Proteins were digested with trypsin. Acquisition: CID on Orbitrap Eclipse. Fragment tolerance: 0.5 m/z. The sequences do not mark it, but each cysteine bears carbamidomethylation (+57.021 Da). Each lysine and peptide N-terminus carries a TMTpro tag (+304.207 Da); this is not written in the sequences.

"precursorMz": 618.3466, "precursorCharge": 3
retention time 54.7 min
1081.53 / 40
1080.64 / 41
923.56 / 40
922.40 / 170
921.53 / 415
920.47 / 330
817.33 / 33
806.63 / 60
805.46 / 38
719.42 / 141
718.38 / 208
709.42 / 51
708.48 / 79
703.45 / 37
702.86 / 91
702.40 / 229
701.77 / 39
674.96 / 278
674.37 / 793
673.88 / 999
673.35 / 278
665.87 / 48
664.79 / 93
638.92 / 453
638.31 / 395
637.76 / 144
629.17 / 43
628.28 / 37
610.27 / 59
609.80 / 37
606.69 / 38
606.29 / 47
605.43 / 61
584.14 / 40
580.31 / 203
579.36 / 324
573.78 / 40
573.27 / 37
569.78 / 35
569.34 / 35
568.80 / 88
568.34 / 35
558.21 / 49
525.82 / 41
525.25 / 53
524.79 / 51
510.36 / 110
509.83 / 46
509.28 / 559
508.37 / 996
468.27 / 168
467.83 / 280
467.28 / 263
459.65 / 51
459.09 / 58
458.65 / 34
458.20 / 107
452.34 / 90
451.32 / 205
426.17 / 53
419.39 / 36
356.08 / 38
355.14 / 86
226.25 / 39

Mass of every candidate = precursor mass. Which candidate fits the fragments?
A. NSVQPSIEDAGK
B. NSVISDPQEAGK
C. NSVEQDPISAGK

Option B. b and y ions matched: 9 for A, 15 for B and 8 for C.

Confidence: 99%
Identified fragments: 226.25: y1²⁺ | 451.32: y1 | 458.20: y6-H2O²⁺ | 467.28: y6²⁺ | 508.37: y2 | 524.79: y7²⁺ | 568.80: y8²⁺ | 573.27: b8²⁺ | 579.36: y3 | 605.43: b3 | 638.31: b9²⁺ | 664.79: b10-H2O²⁺ or b10-NH3²⁺ | 673.35: b10²⁺ | 674.37: y10²⁺ | 708.48: y4 | 718.38: b4 or y11²⁺ | 805.46: b5 | 920.47: b6